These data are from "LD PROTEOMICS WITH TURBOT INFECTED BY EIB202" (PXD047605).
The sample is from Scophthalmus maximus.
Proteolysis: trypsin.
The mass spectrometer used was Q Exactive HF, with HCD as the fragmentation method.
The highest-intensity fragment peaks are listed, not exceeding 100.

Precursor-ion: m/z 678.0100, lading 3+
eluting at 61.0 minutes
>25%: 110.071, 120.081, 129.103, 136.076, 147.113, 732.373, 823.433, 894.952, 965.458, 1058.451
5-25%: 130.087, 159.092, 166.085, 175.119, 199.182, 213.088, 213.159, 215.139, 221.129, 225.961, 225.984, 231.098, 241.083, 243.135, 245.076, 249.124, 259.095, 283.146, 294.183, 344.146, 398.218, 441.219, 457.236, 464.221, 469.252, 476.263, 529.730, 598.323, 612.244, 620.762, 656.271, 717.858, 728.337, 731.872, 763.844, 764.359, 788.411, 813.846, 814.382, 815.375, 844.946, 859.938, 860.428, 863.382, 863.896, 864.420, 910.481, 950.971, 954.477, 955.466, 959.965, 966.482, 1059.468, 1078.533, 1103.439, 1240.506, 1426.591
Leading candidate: KDGPSLPQMITDC[Carbamidomethyl]LTEVK
Estimated confidence: 90%
Chemical formula: C86H146N22O30S2
Theoretical neutral mass: 2031.0017 Da
Error: +3.2 ppm
Cleavages seen: 7 of 17
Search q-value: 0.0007
Ions assigned:
y1 147.113
y7 864.420
y8 965.458
y9 1078.533
y12++ 717.858
y16++ 894.952
b6 598.323
b8 823.433
b9 954.477
y1-H2O 129.103
y1-NH3 130.087
y6-NH3 732.373
b3-H2O 283.146